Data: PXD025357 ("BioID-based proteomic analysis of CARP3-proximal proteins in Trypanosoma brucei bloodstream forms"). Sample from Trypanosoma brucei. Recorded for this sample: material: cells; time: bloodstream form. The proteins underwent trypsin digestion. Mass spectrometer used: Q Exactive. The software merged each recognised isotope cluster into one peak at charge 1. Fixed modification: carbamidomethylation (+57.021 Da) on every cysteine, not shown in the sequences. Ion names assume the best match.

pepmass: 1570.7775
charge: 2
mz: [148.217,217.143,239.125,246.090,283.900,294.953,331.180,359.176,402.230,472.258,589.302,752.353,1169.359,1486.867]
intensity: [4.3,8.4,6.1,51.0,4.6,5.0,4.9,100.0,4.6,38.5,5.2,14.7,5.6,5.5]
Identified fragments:
mz,ion
589.302,y6
752.353,y7 +Y
246.090,b2 +NM
359.176,b3 +L
472.258,b4 +I
331.180,a3
Sequences that fit: {"NMLIVPTLEELQSFGEPDYVIYNAGEAK": "uncertain"}